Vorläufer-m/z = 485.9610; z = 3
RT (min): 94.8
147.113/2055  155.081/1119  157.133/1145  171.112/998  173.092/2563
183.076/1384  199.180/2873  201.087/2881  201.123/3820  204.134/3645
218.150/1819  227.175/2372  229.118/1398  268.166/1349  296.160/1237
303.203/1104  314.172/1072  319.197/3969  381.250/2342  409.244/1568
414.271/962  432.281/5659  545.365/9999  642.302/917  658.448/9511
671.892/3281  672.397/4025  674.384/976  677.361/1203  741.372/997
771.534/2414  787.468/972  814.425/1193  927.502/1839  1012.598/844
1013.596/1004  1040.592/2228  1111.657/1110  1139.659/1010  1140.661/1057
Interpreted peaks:
- y1, 147.113
- y2, 204.134
- y3, 303.203
- y13²⁺, 671.892
- b2, 171.112
- b9, 927.502
- b10, 1040.592
- a10, 1012.598
- y13²⁺ 13C, 672.397
- a10 13C, 1013.596
Proposed peptides:
1. IGAEVRPGFILVGK, 0.99
Modified residues: none | Precursor mass error: +0.2 ppm | Share of listed intensity explained: 23% | Cleavages seen: 7 of 13 | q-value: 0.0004 | Observed mass: 1454.861 Da | Order taken from the database: A3-F9
Likely co-fragmented peptide: EAIIILTAK (2+, m/z 486.31): b2 201.087, y2 218.150, b3 314.172, y3 319.197, y4 432.281, y5 545.365, y6 658.448, y7 771.534

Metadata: Recorded for this sample: organism: Bdellovibrio bacteriovorus; material: cells; extract: whole cell extract; method: Q Exactive, HCD, 120 min gradient. The digestion used trypsin. Frag. method: HCD.